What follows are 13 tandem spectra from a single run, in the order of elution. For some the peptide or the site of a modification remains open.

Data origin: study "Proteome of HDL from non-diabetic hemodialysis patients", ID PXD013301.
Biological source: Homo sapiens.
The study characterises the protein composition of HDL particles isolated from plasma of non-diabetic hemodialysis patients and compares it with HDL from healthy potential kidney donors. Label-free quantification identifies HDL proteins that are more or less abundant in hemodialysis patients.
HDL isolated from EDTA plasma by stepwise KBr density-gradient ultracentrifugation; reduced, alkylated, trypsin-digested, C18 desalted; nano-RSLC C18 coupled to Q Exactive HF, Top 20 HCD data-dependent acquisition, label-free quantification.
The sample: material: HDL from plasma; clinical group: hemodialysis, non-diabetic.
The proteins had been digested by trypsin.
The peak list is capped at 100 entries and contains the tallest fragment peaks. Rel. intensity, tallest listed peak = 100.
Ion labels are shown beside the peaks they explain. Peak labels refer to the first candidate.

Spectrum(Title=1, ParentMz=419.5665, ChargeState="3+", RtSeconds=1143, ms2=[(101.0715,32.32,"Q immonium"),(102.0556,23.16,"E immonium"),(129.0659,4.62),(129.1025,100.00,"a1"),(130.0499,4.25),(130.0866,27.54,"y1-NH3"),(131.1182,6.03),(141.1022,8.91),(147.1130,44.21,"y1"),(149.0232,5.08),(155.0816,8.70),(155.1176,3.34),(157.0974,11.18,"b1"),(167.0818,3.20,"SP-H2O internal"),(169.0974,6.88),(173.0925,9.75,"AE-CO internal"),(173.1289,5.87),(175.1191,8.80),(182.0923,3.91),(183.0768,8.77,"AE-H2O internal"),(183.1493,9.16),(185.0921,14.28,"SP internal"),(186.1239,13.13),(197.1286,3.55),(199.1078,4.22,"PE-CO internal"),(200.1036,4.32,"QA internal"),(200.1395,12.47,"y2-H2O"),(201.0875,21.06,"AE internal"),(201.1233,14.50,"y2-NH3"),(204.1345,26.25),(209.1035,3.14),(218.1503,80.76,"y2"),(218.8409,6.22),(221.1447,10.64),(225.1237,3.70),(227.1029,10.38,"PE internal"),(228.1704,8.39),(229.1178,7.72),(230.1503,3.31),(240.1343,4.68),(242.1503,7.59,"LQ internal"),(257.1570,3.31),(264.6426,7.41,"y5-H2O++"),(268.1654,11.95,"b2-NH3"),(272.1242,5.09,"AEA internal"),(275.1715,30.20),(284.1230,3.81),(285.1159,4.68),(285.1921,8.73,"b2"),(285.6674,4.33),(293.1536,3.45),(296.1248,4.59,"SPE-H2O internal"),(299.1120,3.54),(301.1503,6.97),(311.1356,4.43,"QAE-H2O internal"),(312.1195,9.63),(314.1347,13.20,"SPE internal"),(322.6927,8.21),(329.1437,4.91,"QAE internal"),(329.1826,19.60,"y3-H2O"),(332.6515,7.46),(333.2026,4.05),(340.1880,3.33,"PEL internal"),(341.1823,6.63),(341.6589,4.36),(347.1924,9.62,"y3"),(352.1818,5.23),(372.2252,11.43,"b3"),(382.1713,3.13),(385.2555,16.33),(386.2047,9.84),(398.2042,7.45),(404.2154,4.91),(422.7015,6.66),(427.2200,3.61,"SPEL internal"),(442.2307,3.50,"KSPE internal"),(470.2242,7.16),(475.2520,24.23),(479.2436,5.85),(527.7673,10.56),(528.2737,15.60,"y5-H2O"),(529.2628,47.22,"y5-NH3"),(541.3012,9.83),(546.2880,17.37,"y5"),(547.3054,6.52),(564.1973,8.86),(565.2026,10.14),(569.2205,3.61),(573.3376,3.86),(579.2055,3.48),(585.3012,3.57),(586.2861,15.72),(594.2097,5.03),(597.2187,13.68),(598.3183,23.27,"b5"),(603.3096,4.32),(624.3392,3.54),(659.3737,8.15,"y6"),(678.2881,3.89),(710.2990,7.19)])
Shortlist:
* [Carbamidomethyl]-VKSPELQAEAK | 70%

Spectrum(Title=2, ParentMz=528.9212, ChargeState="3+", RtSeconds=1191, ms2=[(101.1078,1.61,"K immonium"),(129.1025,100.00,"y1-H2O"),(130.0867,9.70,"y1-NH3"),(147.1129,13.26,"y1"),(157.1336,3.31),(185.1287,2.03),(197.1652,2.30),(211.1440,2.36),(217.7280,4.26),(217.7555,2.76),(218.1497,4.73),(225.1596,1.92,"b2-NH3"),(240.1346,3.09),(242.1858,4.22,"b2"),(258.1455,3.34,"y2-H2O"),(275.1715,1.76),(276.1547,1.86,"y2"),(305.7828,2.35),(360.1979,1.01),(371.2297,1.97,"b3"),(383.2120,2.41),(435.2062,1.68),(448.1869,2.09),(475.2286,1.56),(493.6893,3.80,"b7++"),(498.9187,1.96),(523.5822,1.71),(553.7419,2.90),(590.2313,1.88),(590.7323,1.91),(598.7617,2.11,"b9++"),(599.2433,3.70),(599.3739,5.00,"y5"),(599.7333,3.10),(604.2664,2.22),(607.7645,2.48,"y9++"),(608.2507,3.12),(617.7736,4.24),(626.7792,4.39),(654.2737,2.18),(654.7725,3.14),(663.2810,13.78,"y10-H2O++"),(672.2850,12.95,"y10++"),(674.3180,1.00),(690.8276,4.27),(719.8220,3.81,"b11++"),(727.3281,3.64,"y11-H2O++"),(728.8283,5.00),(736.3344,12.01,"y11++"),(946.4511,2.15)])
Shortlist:
* LKEC[Carbamidomethyl]C[Carbamidomethyl]EKPLLEK plus a potassium ion in place of a proton (+37.956 Da), site not determined | 90%

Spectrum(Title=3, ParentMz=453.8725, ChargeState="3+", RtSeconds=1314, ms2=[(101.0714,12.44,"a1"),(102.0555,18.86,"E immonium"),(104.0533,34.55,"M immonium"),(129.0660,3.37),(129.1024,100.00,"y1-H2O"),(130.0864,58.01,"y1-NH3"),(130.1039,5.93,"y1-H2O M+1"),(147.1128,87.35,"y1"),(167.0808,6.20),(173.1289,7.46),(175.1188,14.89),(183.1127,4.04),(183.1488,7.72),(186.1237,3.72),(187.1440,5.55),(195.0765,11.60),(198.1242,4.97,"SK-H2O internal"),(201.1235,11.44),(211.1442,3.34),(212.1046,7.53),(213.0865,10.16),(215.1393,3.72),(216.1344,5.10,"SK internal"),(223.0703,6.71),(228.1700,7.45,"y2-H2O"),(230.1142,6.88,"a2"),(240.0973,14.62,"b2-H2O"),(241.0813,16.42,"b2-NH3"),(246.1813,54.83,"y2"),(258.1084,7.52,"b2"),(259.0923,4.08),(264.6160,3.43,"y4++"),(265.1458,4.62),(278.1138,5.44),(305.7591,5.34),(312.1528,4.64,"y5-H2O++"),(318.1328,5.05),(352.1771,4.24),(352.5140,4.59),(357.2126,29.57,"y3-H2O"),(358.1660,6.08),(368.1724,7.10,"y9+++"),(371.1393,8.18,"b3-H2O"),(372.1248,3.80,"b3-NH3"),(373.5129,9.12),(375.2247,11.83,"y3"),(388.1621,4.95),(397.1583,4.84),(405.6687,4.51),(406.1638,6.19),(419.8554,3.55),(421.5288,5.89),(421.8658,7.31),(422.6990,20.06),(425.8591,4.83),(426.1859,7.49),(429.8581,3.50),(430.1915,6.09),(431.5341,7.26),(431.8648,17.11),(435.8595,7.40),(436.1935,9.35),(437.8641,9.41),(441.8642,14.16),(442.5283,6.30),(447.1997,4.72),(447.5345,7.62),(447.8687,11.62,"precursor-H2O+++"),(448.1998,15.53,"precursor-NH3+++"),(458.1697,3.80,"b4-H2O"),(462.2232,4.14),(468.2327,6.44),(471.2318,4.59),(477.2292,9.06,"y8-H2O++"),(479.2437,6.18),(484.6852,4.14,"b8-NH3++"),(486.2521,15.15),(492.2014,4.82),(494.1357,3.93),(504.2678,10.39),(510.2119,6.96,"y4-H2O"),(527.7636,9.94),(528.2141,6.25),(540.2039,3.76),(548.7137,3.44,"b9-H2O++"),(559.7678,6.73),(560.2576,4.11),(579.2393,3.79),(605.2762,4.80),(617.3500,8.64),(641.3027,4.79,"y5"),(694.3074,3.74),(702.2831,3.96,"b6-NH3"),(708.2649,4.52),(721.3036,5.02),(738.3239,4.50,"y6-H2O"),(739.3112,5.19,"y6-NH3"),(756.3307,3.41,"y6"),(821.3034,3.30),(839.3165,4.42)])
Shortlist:
* QEMSKDLEEVK + an aluminium ion in place of three protons (+23.958 Da) (site open) | 90%

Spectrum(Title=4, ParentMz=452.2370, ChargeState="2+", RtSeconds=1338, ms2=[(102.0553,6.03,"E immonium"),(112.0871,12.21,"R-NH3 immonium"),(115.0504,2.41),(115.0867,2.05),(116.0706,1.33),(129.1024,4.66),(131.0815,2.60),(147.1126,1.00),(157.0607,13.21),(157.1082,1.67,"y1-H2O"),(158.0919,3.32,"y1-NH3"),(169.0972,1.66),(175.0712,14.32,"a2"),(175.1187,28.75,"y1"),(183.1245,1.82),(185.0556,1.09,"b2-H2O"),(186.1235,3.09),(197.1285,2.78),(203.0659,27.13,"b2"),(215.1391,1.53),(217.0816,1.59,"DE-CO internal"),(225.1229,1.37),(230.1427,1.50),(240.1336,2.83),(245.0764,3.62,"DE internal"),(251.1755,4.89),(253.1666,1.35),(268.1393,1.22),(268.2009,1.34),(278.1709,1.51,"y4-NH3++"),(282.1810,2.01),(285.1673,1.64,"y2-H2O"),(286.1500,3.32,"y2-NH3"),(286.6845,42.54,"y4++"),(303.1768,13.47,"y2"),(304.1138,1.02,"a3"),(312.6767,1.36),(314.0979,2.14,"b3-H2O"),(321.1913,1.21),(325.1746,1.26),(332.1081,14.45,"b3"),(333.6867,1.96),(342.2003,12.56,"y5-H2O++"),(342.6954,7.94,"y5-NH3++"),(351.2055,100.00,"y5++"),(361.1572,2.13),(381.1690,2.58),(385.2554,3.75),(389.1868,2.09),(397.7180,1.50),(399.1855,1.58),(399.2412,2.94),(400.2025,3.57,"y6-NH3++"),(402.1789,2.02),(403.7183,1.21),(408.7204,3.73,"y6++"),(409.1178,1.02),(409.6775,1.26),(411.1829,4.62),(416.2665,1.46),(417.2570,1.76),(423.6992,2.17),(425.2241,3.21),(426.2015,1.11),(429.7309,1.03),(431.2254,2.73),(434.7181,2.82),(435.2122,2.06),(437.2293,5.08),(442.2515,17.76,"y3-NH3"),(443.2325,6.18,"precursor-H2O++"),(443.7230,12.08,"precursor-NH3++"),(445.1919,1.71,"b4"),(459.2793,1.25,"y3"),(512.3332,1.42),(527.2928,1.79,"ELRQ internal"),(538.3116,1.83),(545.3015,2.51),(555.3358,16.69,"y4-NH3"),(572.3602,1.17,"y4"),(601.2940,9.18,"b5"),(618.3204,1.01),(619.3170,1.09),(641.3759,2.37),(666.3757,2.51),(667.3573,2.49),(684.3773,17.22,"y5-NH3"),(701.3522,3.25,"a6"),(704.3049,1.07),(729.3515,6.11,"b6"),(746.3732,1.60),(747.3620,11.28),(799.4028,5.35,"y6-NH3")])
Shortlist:
* SDELRQR | 99%
Precursor error: +2.7 ppm

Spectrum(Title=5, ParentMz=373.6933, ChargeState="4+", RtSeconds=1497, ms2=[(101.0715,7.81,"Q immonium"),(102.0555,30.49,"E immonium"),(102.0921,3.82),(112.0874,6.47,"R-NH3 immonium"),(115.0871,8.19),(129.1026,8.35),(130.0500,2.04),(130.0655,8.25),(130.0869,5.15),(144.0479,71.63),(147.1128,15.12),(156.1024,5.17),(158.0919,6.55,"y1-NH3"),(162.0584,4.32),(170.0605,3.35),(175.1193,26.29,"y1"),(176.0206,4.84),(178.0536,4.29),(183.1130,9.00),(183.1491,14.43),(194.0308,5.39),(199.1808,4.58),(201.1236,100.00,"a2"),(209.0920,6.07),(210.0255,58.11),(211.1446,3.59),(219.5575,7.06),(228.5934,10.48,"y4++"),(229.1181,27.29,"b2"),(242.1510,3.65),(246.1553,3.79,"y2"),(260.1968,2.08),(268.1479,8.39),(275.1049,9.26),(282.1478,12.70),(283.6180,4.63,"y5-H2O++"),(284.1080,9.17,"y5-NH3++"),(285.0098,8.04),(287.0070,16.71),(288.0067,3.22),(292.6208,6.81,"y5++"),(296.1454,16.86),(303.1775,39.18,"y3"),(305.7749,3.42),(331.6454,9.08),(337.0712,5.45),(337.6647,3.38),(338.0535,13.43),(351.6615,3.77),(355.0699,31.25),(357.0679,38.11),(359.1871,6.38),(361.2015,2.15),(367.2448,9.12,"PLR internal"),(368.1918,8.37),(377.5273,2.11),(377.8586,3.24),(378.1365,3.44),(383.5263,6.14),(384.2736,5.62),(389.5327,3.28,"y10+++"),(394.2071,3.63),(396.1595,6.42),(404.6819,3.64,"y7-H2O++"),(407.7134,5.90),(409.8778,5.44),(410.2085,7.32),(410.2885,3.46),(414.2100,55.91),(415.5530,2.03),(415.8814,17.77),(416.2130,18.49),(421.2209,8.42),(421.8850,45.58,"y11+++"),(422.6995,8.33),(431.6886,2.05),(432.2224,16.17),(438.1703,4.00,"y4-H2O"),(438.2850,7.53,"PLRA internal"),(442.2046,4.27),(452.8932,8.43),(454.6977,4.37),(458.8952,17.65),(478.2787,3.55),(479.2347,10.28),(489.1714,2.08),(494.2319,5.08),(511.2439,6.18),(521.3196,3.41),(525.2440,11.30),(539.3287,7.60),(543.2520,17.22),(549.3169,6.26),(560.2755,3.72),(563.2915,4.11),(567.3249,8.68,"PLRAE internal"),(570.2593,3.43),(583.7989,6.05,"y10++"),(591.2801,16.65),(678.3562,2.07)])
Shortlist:
* VEPLRAELQEGAR plus an aluminium ion in place of three protons (+23.958 Da), site not determined | 90%

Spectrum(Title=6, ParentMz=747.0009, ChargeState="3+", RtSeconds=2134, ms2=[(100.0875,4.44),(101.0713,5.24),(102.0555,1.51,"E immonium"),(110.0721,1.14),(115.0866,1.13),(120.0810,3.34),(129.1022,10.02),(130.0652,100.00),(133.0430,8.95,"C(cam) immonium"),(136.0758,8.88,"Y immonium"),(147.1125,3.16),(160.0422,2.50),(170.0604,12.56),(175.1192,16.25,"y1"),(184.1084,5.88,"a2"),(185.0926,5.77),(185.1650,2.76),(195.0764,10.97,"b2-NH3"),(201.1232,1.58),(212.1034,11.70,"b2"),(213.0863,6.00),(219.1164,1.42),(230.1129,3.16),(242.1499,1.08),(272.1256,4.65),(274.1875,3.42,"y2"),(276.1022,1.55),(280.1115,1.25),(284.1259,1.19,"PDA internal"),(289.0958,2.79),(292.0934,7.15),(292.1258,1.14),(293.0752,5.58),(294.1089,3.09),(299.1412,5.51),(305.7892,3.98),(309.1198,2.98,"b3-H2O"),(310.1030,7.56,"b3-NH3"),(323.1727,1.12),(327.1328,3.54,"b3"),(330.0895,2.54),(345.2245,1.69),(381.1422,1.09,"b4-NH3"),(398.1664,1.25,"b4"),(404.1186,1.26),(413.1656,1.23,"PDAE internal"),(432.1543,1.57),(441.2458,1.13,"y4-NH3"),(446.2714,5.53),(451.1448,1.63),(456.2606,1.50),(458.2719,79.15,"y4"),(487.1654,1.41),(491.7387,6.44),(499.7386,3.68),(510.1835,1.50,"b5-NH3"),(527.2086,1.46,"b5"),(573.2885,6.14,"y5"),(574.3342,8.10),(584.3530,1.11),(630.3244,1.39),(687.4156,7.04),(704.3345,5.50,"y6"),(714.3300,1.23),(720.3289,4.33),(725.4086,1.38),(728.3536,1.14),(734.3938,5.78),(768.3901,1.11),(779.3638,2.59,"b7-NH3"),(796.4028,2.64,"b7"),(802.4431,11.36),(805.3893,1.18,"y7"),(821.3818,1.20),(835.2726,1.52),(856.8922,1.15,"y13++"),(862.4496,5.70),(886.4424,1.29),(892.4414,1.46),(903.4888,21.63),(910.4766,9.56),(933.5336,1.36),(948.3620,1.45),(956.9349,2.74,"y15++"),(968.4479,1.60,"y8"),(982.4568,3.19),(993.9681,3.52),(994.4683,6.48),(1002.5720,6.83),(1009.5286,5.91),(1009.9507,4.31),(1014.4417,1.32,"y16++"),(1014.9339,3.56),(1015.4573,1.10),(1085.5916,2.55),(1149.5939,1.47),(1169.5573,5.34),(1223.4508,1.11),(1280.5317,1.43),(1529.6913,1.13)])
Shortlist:
* NPDAEIRPW[Dioxidation]C[Carbamidomethyl]YTMDPSVR | 85%
Precursor error: -1.1 ppm

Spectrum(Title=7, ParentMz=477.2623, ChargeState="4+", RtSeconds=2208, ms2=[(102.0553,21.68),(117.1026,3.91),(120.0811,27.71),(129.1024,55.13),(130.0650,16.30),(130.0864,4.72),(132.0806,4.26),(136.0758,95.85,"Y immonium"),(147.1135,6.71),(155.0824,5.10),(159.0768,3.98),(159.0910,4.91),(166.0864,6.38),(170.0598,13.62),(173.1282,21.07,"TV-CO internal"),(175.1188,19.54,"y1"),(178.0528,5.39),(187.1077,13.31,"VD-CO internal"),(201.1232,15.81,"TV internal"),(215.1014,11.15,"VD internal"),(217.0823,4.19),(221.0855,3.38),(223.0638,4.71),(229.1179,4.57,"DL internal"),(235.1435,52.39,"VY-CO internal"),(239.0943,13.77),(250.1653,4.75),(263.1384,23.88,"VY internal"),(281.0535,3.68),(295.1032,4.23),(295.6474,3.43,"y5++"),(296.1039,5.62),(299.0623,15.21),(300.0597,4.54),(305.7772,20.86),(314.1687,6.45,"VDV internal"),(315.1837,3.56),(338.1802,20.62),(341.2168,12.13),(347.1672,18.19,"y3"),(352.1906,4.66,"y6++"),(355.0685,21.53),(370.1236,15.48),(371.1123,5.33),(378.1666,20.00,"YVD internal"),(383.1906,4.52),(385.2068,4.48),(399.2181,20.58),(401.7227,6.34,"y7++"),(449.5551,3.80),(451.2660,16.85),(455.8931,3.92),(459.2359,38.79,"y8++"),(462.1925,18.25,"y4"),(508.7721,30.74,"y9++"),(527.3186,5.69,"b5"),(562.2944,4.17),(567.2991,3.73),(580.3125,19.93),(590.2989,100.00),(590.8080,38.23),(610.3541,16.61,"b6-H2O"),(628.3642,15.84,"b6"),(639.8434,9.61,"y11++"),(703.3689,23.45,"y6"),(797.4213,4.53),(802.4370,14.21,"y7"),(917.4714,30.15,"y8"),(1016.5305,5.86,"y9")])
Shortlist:
* VKDLATVYVDVLKDS[Formyl]GR | 85%
Precursor error: -0.3 ppm

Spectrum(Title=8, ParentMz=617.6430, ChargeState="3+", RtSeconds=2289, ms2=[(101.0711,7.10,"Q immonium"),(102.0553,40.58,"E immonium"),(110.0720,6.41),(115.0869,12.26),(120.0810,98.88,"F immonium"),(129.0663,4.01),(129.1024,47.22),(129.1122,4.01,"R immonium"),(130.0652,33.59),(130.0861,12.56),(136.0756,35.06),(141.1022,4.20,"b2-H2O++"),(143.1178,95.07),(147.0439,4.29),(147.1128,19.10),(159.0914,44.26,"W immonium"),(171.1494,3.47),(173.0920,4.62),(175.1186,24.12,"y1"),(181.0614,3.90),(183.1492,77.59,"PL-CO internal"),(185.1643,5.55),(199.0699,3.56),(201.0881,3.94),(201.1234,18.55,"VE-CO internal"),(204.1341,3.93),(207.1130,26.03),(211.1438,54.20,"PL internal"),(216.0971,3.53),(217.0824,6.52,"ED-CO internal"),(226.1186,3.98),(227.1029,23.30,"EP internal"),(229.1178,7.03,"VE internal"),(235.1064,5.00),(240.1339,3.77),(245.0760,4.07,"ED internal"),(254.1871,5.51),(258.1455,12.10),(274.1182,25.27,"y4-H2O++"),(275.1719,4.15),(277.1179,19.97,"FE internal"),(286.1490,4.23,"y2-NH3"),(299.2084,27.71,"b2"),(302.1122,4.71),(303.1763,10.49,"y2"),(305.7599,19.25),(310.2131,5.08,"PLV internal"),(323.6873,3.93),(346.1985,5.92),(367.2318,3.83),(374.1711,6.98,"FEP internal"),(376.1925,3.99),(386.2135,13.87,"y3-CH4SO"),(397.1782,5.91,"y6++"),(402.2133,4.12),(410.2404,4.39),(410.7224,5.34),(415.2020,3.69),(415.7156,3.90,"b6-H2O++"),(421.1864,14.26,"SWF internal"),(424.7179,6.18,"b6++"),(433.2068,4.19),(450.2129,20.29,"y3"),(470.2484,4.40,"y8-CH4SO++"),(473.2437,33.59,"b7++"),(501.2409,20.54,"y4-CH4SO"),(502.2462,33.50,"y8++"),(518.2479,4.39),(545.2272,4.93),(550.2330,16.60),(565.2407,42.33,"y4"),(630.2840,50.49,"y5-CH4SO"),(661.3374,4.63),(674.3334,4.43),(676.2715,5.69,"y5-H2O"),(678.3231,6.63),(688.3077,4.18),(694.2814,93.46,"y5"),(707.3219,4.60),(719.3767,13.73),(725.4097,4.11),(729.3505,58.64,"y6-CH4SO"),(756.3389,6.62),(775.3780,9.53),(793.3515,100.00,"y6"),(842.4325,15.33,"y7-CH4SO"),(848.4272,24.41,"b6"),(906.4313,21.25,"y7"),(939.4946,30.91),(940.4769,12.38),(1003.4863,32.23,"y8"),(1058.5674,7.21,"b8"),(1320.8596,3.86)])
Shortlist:
* LK[Carbamidomethyl]SWFEPLVEDM[Oxidation]QR | 60%
* [Carbamidomethyl]-LKSWFEPLVEDM[Oxidation]QR | 10%

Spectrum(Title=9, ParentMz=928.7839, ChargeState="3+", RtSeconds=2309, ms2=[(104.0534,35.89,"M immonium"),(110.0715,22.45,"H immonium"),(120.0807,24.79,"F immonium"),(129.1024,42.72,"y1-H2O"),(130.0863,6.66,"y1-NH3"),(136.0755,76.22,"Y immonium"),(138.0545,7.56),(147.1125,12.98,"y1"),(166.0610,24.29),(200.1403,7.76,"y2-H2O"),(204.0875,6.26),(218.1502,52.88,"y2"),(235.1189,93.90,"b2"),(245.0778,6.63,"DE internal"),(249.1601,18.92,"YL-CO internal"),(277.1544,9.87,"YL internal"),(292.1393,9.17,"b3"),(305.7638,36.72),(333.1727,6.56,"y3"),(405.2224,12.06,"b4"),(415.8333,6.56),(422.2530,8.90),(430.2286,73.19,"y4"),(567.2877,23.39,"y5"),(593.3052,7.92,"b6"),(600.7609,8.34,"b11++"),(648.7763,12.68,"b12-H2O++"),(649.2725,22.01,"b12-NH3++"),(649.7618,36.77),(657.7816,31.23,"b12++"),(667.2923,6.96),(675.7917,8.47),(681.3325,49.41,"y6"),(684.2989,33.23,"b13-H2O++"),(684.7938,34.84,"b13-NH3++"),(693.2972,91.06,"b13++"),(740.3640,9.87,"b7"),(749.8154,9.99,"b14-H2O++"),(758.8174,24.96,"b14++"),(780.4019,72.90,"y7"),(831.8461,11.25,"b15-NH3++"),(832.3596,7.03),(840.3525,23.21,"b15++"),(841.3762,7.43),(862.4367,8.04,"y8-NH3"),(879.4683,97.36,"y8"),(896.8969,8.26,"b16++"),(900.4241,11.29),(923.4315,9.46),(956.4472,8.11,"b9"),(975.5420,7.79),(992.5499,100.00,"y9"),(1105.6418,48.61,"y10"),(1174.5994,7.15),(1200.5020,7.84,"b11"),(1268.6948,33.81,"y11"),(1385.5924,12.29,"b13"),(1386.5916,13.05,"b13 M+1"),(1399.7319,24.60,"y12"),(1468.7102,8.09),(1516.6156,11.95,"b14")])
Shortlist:
* PHGISTFTDEDNAMYLLVVNHPDAK | 99%
Precursor error: +2.7 ppm

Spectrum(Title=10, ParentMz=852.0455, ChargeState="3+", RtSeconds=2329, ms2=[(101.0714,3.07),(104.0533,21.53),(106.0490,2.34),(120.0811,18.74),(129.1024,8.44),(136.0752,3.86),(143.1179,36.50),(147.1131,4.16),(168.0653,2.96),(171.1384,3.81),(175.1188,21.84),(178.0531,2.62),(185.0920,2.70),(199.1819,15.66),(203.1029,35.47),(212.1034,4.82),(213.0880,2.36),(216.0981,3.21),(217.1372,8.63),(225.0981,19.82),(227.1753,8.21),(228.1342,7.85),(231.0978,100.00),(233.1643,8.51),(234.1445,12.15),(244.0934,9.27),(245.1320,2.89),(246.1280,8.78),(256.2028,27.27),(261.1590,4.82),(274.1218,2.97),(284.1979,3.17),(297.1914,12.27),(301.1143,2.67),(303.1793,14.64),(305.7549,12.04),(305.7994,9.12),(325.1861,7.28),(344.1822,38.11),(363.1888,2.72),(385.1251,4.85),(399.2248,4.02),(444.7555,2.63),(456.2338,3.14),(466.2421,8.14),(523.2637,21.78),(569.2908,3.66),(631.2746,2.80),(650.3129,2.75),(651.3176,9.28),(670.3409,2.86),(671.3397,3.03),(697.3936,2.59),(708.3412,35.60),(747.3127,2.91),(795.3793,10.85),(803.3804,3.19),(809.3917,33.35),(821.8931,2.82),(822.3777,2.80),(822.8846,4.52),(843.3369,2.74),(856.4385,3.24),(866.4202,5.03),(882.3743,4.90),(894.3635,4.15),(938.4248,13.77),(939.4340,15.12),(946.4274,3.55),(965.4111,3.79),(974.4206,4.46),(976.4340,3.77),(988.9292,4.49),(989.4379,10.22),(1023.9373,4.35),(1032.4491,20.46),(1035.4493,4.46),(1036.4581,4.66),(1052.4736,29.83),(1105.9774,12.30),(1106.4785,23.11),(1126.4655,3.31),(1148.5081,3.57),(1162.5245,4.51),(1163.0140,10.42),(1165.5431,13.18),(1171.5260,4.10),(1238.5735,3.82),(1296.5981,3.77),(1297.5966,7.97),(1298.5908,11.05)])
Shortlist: no confident match

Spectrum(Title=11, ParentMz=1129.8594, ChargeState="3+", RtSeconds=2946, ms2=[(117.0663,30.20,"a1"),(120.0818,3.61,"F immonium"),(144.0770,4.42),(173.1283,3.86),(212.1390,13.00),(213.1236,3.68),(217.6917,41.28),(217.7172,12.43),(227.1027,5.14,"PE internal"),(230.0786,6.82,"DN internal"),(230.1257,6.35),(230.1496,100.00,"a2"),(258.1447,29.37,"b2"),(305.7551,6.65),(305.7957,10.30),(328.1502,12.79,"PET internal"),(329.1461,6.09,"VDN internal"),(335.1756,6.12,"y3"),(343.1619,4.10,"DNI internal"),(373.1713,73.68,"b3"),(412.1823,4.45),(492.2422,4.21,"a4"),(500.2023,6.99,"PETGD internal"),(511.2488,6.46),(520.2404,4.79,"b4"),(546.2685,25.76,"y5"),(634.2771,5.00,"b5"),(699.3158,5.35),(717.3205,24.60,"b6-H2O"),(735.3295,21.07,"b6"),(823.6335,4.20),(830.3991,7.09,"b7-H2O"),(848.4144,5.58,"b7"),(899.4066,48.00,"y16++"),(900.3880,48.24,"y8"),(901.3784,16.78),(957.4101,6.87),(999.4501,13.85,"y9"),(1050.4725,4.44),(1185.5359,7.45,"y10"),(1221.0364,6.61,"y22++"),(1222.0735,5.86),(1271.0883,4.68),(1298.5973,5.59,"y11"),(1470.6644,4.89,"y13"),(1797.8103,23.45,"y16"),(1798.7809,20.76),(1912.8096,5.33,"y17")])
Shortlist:
* [Carbamidomethyl]-SLDFNTLVDNISVDPETGDLWVGC[Carbamidomethyl]HPNGMK | 70%

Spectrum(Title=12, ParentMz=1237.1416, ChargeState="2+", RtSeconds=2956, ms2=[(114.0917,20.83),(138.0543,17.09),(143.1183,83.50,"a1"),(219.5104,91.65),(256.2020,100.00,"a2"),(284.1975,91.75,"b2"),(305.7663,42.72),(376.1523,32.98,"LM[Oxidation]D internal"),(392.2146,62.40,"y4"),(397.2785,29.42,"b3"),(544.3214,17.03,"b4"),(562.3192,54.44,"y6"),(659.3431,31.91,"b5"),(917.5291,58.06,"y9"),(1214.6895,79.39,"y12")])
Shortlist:
* [Carbamidomethyl]-ILLM[Oxidation]DLNEEDPTVLELGITGSK | 40%

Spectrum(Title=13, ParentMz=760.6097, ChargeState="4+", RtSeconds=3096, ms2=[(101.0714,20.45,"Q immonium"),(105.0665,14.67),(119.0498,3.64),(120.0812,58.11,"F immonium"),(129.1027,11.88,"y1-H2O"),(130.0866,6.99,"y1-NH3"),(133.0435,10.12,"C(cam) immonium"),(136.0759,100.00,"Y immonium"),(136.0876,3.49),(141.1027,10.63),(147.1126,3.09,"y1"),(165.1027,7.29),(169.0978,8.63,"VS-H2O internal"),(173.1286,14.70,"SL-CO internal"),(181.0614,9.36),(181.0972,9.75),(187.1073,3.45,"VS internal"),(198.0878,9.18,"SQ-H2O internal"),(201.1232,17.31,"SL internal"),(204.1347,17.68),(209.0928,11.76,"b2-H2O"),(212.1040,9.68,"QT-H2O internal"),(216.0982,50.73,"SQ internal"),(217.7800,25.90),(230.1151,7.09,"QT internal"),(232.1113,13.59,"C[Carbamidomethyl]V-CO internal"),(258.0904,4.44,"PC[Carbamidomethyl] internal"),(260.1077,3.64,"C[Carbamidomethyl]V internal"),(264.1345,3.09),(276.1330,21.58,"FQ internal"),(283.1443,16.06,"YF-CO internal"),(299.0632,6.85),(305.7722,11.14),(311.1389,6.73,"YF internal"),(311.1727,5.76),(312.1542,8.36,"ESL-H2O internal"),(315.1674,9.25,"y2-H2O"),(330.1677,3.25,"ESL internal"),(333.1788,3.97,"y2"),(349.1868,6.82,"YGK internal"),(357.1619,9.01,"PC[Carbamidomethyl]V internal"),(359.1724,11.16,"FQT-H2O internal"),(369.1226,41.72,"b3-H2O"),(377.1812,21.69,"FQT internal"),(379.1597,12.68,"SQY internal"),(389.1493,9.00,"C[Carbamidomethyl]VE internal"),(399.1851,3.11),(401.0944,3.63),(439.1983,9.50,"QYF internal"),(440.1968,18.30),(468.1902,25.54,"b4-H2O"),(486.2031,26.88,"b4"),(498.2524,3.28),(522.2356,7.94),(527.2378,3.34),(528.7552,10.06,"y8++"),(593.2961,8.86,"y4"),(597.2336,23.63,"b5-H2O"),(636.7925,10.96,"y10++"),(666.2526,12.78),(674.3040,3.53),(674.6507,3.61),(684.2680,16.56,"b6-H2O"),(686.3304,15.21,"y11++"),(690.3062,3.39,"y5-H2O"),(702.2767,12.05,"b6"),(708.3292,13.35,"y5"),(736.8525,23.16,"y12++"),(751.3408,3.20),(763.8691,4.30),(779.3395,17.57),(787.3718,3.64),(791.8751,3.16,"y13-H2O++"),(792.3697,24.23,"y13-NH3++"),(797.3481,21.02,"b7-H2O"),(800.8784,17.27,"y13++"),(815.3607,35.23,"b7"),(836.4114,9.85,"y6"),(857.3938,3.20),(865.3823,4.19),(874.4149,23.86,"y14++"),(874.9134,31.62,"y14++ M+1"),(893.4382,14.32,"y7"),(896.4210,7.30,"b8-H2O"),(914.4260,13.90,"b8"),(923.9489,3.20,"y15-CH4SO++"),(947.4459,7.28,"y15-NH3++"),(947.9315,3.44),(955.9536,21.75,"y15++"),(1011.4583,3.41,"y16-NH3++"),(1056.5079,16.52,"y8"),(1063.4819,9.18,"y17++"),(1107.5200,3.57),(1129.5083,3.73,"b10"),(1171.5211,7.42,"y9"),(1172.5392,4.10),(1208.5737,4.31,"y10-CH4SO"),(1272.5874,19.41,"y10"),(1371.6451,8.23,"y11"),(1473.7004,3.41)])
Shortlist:
* EPC[Carbamidomethyl]VESLVSQYFQTVTDYGKDLM[Oxidation]E[Carbamidomethyl]K | 35%